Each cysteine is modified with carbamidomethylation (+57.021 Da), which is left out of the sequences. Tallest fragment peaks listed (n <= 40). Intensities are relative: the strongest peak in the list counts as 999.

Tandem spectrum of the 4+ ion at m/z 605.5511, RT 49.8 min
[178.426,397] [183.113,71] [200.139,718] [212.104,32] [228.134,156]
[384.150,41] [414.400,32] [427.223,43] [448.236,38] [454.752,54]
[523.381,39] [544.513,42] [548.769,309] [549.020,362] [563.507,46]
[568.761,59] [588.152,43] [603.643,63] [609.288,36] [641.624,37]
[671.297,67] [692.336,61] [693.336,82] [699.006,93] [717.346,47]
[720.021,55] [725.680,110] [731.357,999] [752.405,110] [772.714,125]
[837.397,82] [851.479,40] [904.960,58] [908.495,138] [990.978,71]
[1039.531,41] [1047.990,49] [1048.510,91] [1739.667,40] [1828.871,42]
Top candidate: NLPNGDFRYTTTMGVNTYKAR
Probability: 90%
Chemical formula: C105H163N31O33S
Calculated mass: 2418.1750 Da
Precursor mass error: +0.1 ppm
Backbone bonds with an ion: 9 of 20
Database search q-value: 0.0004
Source protein: Complement C1r subcomponent (C1R, P00736)
Location: 381-401
Observed mass: 2418.175 Da
Residues the ladder does not order: N1-L2, G5-D6, F7-Y9, N16-R21
Fragment ions:
- 200.14: a2
- 212.10: internal PN
- 228.13: b2
- 384.15: internal PNGD
- 448.24: y12^3
- 454.75: y8^2
- 548.77: y19^4
- 549.02: y19^4 isotope
- 603.64: y15^3
- 699.01: y18^3
- 731.36: y19^3
- 752.41: y6
- 851.48: y7
- 904.96: y15^2
- 908.50: y8
- 990.98: y17^2
- 1039.53: y9
- 1047.99: y18^2

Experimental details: Taxon: Homo sapiens. Sample details: material: synovial fluid, immunoprecipitated; clinical group: rheumatoid arthritis. Protease for the digest: trypsin. Which instrument and fragmentation? Orbitrap Fusion Lumos and HCD.